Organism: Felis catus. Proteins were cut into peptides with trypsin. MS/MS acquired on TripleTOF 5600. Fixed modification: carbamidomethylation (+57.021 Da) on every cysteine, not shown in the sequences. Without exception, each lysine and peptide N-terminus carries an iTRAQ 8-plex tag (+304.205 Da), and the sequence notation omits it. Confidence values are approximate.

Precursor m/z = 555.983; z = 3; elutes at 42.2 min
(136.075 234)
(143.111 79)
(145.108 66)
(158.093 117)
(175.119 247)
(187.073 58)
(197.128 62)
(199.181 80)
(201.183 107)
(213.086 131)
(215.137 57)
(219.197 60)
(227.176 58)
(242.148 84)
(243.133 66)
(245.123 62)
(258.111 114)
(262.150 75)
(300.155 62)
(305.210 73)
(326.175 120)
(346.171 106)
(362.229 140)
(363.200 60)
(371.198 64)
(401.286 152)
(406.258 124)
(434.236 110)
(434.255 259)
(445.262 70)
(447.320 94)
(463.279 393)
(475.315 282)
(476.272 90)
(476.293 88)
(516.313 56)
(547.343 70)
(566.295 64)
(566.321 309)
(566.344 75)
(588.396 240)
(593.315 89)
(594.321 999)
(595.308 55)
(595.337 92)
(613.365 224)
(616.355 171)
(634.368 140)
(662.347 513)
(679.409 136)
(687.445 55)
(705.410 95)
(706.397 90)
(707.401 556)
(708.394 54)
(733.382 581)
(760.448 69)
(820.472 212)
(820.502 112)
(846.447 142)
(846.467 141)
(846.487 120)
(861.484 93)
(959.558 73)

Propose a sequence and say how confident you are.
TGMILLAGEITSR (confident, 99%)

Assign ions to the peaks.
594.321,b3
733.382,y7
707.401,b4
662.347,y6
463.279,b2
566.321,a3
175.119,y1
846.467,y8
679.409,a4
406.258,b1
158.093,y1-17
258.111,internal-AGE
820.502,b5
346.171,y3-17
242.148,internal-LAG
199.181,internal-IL-28
262.150,y2
305.210,whole tag
959.558,y9
243.133,internal-EI
197.128,internal-IT-18
245.123,y2-17
300.155,internal-GEI
363.200,y3
227.176,internal-IL
215.137,internal-IT

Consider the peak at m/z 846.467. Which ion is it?
The annotation at m/z 846.467 is y8, which stands for the last 8 residues (LAGEITSR), charge 1+.

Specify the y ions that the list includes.
y1, y2, y3, y6, y7, y8 and y9.

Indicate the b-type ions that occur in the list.
b1, b2, b3, b4 and b5.